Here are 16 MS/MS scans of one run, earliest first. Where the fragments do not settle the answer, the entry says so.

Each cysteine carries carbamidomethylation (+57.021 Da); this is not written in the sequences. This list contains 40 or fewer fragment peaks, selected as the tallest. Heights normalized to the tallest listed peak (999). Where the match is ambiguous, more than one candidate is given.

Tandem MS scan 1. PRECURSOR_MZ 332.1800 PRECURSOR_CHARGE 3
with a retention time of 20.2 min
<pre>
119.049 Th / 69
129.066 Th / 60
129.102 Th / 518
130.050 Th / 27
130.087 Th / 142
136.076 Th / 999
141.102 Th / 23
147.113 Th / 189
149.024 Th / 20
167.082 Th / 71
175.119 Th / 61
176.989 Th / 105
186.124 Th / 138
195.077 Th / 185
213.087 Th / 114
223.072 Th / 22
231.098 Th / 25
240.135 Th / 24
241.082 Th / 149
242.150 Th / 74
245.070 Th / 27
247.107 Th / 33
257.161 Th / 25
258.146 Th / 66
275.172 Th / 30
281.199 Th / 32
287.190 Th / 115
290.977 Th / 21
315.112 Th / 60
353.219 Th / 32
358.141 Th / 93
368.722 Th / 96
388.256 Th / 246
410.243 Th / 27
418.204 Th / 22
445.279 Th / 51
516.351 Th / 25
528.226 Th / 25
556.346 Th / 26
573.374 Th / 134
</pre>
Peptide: EEYGKLQK, probability 0.90
Chemical formula: C44H71N11O15
Organism: Homo sapiens
Peak labels: 129.102 (y1-18), 130.087 (y1-17), 136.076 (Y immonium), 147.113 (y1), 186.124 (int. GK), 231.098 (a2), 241.082 (b2-18), 242.150 (int. LQ), 257.161 (y2-18), 258.146 (y2-17), 275.172 (y2), 287.190 (y5^2+), 368.722 (y6^2+), 388.256 (y3), 516.351 (y4), 556.346 (y5-17), 573.374 (y5)

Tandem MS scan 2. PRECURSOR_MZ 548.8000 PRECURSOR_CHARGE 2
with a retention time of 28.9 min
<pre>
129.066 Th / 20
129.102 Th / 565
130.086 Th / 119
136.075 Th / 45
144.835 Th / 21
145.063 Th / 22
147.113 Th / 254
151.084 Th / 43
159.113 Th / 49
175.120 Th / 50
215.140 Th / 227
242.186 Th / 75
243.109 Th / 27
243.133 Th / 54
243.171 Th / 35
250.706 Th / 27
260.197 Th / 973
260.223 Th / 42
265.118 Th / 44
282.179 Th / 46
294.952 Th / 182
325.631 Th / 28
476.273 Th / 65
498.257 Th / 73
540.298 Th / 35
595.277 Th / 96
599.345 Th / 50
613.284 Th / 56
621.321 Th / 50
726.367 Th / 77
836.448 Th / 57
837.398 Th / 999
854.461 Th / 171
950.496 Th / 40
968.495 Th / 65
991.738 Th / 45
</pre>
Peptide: (ac)-EAKLHSEIK, probability 0.60 or something else, probability 0.40
Peak labels: 129.102 (y1-18), 130.086 (y1-17), 147.113 (y1), 215.140 (int. EI-28), 242.186 (y2-18), 243.133 (int. EI), 243.171 (y2-17), 260.197 (y2), 476.273 (y4), 950.496 (b8)

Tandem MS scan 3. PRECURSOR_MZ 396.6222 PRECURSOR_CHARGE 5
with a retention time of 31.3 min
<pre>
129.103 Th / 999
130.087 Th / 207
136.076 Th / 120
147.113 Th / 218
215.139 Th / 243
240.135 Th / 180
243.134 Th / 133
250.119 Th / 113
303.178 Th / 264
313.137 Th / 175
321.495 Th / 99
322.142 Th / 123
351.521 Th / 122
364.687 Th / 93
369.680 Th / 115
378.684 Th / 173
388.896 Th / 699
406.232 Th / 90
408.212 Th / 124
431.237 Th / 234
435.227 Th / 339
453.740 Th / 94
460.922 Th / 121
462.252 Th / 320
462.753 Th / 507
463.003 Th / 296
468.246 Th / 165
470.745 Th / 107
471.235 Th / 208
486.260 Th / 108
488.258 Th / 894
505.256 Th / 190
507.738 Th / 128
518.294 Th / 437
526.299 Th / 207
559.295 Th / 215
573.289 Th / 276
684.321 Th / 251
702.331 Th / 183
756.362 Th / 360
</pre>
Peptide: LEKLDTDLKNYKGNSIK, probability 0.90
Chemical formula: C87H147N23O29
Organism: Homo sapiens
Peak labels: 129.103 (y1-18), 130.087 (y1-17), 136.076 (Y immonium), 147.113 (y1), 215.139 (a2), 243.134 (b2), 388.896 (y10^3+), 408.212 (b7^2+), 453.740 (y8-17^2+), 460.922 (y12^3+), 462.252 (y8^2+), 486.260 (int. EKLD), 518.294 (y5), 526.299 (y9^2+)

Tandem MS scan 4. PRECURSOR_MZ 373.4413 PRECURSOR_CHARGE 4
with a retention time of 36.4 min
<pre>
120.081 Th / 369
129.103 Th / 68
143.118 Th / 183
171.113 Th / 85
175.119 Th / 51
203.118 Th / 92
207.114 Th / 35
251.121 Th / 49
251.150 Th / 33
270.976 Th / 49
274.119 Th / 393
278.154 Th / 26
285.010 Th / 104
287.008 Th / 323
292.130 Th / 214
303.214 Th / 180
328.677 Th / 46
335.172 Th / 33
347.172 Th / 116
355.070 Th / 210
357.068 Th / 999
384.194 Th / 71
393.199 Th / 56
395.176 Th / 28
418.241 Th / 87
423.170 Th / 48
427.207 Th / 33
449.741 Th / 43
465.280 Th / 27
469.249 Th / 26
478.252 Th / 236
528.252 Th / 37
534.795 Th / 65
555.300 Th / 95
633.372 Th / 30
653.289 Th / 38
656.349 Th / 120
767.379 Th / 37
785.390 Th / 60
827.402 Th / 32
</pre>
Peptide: GSFMLGLETHDRK, probability 0.99
Chemical formula: C64H103N19O20S
Organism: Homo sapiens
Peak labels: 120.081 (F immonium), 129.103 (y1-18), 143.118 (int. LG-28), 171.113 (int. LG), 274.119 (b3-18), 278.154 (y4^2+), 292.130 (b3), 303.214 (y2), 328.677 (y5^2+), 384.194 (y6-18^2+), 393.199 (y6^2+), 395.176 (a4), 418.241 (y3), 423.170 (b4), 449.741 (y7^2+), 469.249 (y8-18^2+), 478.252 (y8^2+), 528.252 (b10-18^2+), 534.795 (y9^2+), 555.300 (y4), 656.349 (y5), 767.379 (y6-18), 785.390 (y6)

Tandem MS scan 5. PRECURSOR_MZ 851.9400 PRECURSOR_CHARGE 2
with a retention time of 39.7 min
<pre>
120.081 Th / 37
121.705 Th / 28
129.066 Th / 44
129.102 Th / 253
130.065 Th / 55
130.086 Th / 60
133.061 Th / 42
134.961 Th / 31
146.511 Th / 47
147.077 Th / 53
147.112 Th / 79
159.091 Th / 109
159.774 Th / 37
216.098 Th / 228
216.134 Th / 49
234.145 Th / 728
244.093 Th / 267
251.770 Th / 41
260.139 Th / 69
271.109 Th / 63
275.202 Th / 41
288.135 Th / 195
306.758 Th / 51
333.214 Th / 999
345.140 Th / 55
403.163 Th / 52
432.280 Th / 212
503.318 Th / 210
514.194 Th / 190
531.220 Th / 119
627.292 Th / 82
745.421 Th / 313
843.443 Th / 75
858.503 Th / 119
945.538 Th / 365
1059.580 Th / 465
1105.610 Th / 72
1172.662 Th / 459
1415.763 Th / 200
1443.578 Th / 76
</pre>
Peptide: WTN(deam)QLNSLNQAVVSK, probability 0.95
Chemical formula: C74H119N21O25
Organism: Homo sapiens
Peak labels: 129.102 (y1-18), 130.086 (y1-17), 147.112 (y1), 159.091 (W immonium), 216.098 (int. N(deam)Q-28), 216.134 (y2-18), 234.145 (y2), 244.093 (int. N(deam)Q), 260.139 (a2), 288.135 (b2), 333.214 (y3), 345.140 (int. TN(deam)Q), 403.163 (b3), 432.280 (y4), 503.318 (y5), 514.194 (b4-17), 531.220 (b4), 745.421 (y7), 858.503 (y8), 945.538 (y9), 1059.580 (y10), 1172.662 (y11)

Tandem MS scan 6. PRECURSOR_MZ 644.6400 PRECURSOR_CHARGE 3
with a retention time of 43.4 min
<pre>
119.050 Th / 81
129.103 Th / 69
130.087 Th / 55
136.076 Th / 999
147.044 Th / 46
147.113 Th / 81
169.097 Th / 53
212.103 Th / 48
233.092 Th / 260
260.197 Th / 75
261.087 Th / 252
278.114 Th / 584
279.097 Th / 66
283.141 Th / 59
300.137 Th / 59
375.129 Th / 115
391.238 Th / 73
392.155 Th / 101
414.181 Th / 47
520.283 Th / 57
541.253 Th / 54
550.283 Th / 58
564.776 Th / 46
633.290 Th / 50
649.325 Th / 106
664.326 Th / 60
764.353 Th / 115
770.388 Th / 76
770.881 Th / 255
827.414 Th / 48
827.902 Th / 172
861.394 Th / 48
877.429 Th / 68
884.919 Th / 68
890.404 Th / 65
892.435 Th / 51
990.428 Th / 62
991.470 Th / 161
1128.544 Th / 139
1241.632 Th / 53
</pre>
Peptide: YNNPAMLHNIDQ(deam)EMLK, probability 0.99
Chemical formula: C83H130N22O27S2
Organism: Homo sapiens
Peak labels: 129.103 (y1-18), 130.087 (y1-17), 136.076 (Y immonium), 147.113 (y1), 169.097 (int. PA), 212.103 (int. NP), 260.197 (y2), 261.087 (b2-17), 278.114 (b2), 283.141 (int. NPA), 300.137 (int. PAM), 375.129 (b3-17), 391.238 (y3), 392.155 (b3), 414.181 (int. NPAM), 520.283 (y4), 550.283 (int. PAMLH), 564.776 (y9^2+), 633.290 (b11-18^2+), 649.325 (y5), 664.326 (int. PAMLHN), 764.353 (y6), 770.881 (y13^2+), 827.902 (y14^2+), 877.429 (y7), 884.919 (y15^2+), 991.470 (y8), 1128.544 (y9), 1241.632 (y10)

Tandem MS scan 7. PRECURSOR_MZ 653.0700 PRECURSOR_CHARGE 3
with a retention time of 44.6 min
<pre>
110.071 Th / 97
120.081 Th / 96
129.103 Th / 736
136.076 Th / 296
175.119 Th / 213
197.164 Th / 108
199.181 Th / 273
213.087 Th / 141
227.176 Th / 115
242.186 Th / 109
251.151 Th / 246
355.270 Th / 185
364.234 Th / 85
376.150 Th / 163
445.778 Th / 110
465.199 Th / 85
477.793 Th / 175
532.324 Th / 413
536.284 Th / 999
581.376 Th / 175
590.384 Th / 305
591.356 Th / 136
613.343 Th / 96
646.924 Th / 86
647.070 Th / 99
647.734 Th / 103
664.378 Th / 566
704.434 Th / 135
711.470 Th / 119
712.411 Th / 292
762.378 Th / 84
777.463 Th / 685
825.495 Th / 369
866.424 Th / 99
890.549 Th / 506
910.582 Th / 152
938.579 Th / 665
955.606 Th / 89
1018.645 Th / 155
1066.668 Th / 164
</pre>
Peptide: NIRTQVLIKLIKPYTR via the M+1 peak, probability 0.90
Chemical formula: C90H158N26O22
Organism: Homo sapiens
Peak labels: 136.076 (Y immonium), 175.119 (y1), 199.181 (int. LI-28), 227.176 (int. LI), 242.186 (int. IK), 355.270 (int. LIK), 445.778 (y7^2+), 536.284 (y4), 581.376 (b10-18^2+), 590.384 (b10^2+), 613.343 (b5), 646.924 (b11^2+), 647.070 (prec-17^3+), 664.378 (y5), 712.411 (b6), 777.463 (y6), 825.495 (b7), 890.549 (y7), 910.582 (a8), 938.579 (b8), 1018.645 (y8), 1066.668 (b9)

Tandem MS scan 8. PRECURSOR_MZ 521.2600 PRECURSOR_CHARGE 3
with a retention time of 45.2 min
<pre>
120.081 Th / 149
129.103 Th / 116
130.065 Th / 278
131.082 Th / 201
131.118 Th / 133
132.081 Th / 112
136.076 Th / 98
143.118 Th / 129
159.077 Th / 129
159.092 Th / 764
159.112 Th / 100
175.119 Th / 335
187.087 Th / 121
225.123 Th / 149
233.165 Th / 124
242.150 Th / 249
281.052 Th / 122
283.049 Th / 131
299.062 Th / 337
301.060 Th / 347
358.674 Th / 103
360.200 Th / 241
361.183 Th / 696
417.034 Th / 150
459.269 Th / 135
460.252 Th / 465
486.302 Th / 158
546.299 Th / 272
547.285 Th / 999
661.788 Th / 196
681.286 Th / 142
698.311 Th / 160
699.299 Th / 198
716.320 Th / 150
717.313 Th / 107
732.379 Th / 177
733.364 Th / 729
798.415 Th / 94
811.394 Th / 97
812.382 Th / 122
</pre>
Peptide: SANSELGGIWSVGQ(deam)R, probability 0.98
Chemical formula: C66H104N20O24
Organism: Homo sapiens
Peak labels: 131.082 (a2), 159.077 (b2), 159.092 (W immonium), 175.119 (y1), 358.674 (y6-17^2+), 361.183 (y3), 460.252 (y4), 547.285 (y5), 698.311 (b8-18), 699.299 (b8-17), 716.320 (b8), 733.364 (y6), 811.394 (b9-18), 812.382 (b9-17)

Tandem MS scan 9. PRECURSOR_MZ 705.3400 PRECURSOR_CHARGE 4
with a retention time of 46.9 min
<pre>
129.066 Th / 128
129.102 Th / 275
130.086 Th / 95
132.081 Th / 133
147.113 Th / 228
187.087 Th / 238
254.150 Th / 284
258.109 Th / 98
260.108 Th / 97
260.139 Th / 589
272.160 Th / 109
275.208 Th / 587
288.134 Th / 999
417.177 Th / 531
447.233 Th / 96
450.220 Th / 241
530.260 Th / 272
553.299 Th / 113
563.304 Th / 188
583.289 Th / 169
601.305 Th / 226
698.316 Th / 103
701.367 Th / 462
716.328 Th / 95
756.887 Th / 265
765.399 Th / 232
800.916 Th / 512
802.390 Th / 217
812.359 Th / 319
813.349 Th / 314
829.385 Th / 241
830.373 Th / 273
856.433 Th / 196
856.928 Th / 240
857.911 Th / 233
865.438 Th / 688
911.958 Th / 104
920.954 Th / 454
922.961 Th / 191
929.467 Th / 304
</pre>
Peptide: TWELANNMQEAQSIDEIYKYDKK via the M+1 peak, probability 0.85 or something else, probability 0.15
Chemical formula: C124H189N31O42S
Organism: Homo sapiens
Peak labels: 129.102 (y1-18), 130.086 (y1-17), 147.113 (y1), 258.109 (int. QE), 260.108 (int. MQ), 260.139 (a2), 275.208 (y2), 288.134 (b2), 417.177 (b3), 530.260 (b4), 553.299 (y4), 583.289 (b5-18), 601.305 (b5), 698.316 (b6-17), 701.367 (y11^2+), 756.887 (y12-17^2+), 765.399 (y12^2+), 800.916 (y13^2+), 812.359 (b7-17), 829.385 (b7), 856.433 (y14-18^2+), 856.928 (y14-17^2+), 865.438 (y14^2+), 920.954 (y15-17^2+), 929.467 (y15^2+)

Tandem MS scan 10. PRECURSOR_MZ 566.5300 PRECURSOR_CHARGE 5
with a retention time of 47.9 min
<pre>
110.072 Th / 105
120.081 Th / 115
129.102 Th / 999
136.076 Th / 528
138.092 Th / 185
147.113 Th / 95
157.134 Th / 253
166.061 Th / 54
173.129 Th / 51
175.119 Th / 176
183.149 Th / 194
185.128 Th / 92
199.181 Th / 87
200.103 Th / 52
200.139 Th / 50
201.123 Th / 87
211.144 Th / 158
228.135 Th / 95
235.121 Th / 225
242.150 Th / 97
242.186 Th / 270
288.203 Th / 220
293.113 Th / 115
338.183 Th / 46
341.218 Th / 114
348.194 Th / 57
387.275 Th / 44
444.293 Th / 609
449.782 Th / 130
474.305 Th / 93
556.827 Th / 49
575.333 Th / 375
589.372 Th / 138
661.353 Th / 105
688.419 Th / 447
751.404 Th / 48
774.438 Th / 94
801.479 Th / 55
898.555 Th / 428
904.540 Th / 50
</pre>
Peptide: LKALYEQ(deam)SLHIKSAIPHPLIMGVIR, probability 0.80 or LKALYEQSLHIKSAIPHPLIMGVIR via the M+1 peak, probability 0.10
The extra dalton could be deamidation or an isotope peak.
Organism: Homo sapiens
Peak labels for the first candidate: 110.072 (H immonium), 136.076 (Y immonium), 157.134 (int. AL-28), 173.129 (int. SL-28), 175.119 (y1), 183.149 (int. IP-28), 185.128 (int. AL), 200.139 (int. KA), 201.123 (int. SL), 211.144 (int. IP), 235.121 (int. PH), 242.186 (b2), 288.203 (y2), 293.113 (int. YE), 338.183 (int. SLH), 348.194 (int. ALY), 387.275 (y3), 444.293 (y4), 449.782 (y8^2+), 575.333 (y5), 589.372 (b5), 688.419 (y6), 898.555 (y8)

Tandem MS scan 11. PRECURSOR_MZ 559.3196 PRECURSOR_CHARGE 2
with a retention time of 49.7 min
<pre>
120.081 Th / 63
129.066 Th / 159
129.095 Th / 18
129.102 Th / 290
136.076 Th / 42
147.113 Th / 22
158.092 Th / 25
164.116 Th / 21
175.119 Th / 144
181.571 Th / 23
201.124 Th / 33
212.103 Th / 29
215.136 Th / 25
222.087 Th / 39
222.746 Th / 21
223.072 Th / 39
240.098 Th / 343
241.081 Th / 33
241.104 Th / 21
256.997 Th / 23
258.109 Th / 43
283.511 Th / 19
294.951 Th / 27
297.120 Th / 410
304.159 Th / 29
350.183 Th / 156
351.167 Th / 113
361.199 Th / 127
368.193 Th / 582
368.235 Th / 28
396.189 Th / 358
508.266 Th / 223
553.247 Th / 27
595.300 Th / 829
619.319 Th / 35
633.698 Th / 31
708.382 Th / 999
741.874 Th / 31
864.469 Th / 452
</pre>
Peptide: (ac)-PNRLSFITK, probability 0.50 or something else, probability 0.50
Peak labels: 120.081 (F immonium), 129.102 (y1-18), 147.113 (y1)

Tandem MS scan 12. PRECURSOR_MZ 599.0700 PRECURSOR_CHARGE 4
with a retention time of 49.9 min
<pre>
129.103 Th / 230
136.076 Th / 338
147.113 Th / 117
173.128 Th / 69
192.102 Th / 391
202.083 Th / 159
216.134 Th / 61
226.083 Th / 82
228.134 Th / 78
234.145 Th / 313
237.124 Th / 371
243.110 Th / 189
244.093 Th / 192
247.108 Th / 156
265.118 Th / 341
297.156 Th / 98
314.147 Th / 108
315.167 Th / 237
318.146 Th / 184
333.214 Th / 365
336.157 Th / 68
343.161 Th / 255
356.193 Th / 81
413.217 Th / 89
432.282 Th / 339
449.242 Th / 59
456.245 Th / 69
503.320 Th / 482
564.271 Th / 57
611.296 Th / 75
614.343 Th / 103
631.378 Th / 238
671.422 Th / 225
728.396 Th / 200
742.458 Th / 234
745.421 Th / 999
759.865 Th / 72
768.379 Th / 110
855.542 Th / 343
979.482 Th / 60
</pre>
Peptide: YTALDKWTNQLNSLNQAVVSK, probability 0.90
Chemical formula: C106H169N29O34
Organism: Homo sapiens
Peak labels: 129.103 (y1-18), 136.076 (Y immonium), 147.113 (y1), 202.083 (int. NS), 216.134 (y2-18), 228.134 (int. LN), 234.145 (y2), 237.124 (a2), 243.110 (int. NQ), 247.108 (b2-18), 265.118 (b2), 297.156 (int. LNS-18), 314.147 (int. NQA), 315.167 (int. LNS), 318.146 (b3-18), 333.214 (y3), 336.157 (b3), 356.193 (int. NQL), 413.217 (int. NQAV), 432.282 (y4), 449.242 (b4), 503.320 (y5), 564.271 (b5), 611.296 (b10^2+), 631.378 (y6), 728.396 (y7-17), 745.421 (y7), 759.865 (b13-17^2+), 768.379 (b13^2+), 979.482 (b8)

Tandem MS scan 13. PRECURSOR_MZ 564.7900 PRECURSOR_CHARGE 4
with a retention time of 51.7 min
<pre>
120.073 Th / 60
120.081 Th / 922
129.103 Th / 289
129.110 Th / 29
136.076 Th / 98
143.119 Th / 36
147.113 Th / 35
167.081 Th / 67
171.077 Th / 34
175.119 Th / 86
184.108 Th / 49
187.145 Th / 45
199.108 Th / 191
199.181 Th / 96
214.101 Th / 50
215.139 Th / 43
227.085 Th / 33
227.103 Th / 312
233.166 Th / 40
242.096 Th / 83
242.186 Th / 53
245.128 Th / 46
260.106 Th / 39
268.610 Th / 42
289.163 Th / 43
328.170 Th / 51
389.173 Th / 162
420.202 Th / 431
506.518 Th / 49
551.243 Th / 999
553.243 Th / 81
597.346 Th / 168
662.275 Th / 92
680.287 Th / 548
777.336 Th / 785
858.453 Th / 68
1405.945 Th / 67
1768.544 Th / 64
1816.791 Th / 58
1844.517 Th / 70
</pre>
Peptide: QMIKINFKLTN(deam)FPEMMNR, probability 0.50 or QMIKIN(deam)FKLTNFPEMMNR, probability 0.30 or QMIKINFKLTNFPEMMNR via the M+1 peak, probability 0.10
Organism: Homo sapiens
Peak labels for the first candidate: 120.081 (F immonium), 175.119 (y1), 187.145 (int. LT-28), 199.108 (int. PE-28), 215.139 (int. LT), 227.103 (int. PE), 242.096 (b2-18), 242.186 (int. IK), 245.128 (int. FP), 260.106 (b2), 289.163 (y2), 389.173 (y6^2+), 420.202 (y3), 551.243 (y4), 597.346 (b5-17), 662.275 (y5-18), 680.287 (y5), 777.336 (y6), 858.453 (b7-17)

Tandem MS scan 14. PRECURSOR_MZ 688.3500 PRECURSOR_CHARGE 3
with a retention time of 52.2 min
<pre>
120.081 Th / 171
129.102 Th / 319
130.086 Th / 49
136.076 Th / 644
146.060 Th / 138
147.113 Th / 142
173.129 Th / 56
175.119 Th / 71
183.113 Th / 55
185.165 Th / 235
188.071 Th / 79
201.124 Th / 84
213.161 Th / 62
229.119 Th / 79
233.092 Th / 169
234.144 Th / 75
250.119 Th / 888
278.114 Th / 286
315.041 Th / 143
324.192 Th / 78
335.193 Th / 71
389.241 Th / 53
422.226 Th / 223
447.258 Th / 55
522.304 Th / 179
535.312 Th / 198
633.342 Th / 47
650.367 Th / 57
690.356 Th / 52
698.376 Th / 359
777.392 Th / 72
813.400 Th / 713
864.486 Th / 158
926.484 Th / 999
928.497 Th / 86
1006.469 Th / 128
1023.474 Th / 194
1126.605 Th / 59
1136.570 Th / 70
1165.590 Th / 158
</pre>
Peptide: NYSEKSINSILDYISTSK via the M+1 peak, probability 0.90
Chemical formula: C90H144N22O33
Organism: Homo sapiens
Peak labels: 129.102 (y1-18), 130.086 (y1-17), 136.076 (Y immonium), 147.113 (y1), 173.129 (int. SI-28), 183.113 (int. SI-18), 201.124 (int. SI), 229.119 (int. LD), 234.144 (y2), 250.119 (a2), 278.114 (b2), 335.193 (y3), 422.226 (y4), 535.312 (y5), 698.376 (y6), 813.400 (y7), 926.484 (y8), 1023.474 (b9), 1126.605 (y10), 1136.570 (b10)

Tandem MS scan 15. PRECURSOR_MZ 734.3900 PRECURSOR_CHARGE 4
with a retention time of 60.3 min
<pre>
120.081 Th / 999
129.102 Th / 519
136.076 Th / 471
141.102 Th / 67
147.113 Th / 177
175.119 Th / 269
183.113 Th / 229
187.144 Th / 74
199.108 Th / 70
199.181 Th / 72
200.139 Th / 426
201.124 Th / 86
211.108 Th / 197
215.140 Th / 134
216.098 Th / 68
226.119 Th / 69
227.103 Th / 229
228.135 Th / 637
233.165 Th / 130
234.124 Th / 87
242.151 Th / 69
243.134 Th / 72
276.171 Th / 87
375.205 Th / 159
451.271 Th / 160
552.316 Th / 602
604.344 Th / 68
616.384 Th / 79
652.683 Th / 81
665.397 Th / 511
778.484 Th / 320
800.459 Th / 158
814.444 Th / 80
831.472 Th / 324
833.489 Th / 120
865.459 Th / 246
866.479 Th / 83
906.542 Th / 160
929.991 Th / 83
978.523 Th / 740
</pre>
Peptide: INFKLTN(deam)FPEMMNRYKQLLTYIR, probability 0.60 or INFKLTNFPEMMNRYKQLLTYIR via the M+1 peak, probability 0.35
The extra dalton could be deamidation or an isotope peak.
Organism: Homo sapiens
Peak labels for the first candidate: 120.081 (F immonium), 136.076 (Y immonium), 175.119 (y1), 187.144 (int. LT-28), 199.108 (int. PE-28), 200.139 (a2), 211.108 (b2-17), 215.140 (int. LT), 227.103 (int. PE), 228.135 (b2), 242.151 (int. QL), 276.171 (int. FK), 375.205 (b3), 451.271 (y3), 552.316 (y4), 616.384 (b5), 652.683 (y15^3+), 665.397 (y5), 778.484 (y6), 814.444 (b7-18), 865.459 (y13^2+), 906.542 (y7), 929.991 (y14^2+), 978.523 (y15^2+)

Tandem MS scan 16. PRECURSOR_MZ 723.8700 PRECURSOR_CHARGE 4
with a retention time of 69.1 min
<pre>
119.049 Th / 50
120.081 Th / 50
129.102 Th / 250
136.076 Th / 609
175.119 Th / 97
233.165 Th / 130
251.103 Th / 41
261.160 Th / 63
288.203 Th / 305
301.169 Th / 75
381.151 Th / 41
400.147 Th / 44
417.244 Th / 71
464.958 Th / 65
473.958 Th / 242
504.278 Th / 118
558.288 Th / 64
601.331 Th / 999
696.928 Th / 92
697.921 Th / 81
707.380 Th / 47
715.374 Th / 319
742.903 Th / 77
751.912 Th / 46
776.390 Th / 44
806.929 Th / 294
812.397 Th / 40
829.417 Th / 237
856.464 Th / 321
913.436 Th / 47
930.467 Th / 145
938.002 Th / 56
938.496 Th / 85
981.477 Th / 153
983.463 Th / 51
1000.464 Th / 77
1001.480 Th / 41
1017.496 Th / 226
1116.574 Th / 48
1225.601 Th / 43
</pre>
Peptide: FIKPLSNAYHELAQVYSTNNPSELR via the M+1 peak, probability 0.90
Chemical formula: C130H199N35O40
Organism: Homo sapiens
Peak labels: 120.081 (F immonium), 136.076 (Y immonium), 175.119 (y1), 233.165 (a2), 251.103 (int. YS), 261.160 (b2), 288.203 (y2), 301.169 (y5^2+), 417.244 (y3), 504.278 (y4), 601.331 (y5), 707.380 (b12^2+), 715.374 (y6), 742.903 (b13^2+), 806.929 (b14^2+), 812.397 (y7-17), 829.417 (y7), 856.464 (b15^2+), 913.436 (y8-17), 930.467 (y8), 938.002 (b16^2+), 938.496 (b16^2+ M+1), 1000.464 (y9-17), 1017.496 (y9)

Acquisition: organism=Homo sapiens. Proteins were subjected to digestion with trypsin. Fragmentation was done with HCD.